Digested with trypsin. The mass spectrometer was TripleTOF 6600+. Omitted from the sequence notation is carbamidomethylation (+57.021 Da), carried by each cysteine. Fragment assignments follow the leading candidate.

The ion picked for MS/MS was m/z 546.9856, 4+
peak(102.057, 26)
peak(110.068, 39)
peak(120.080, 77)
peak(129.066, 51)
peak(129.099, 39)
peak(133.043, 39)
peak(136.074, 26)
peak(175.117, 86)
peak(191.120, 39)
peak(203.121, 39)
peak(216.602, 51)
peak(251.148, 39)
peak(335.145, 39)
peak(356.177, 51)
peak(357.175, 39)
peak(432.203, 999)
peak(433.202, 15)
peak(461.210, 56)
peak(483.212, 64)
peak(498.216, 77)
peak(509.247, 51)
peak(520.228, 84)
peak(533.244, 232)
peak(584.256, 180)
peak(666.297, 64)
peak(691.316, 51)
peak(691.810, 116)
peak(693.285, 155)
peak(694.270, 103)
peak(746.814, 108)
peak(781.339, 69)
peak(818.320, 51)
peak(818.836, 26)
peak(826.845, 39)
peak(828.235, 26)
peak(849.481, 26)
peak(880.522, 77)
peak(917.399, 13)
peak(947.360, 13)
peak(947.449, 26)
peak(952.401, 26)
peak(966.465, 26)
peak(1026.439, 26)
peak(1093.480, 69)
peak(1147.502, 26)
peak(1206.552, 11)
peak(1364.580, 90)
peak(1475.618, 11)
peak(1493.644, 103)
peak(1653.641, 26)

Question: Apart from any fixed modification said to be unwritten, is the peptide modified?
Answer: Negative.

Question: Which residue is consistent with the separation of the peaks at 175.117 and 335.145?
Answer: The gap is 160.028, which matches cysteine (C) with carbamidomethylation, residue mass 160.031.

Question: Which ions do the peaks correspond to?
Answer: {"y1": 175.117, "y2": 335.145, "y3": 432.203, "y3++": 216.602, "y4": 533.244, "y5": 693.285, "b3": 356.177, "b5": 666.297, "b9": 1147.502, "b11": 1364.580, "b12++": 746.814, "b12+++": 498.216, "b13++": 826.845, "b12-NH3": 1475.618, "b13-NH3++": 818.320, "a2": 191.120, "immonium H": 110.068, "immonium F": 120.080, "immonium C(cam)": 133.043, "immonium Y": 136.074}

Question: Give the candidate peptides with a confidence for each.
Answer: FAHFYKHESCGQCTPCR - almost certain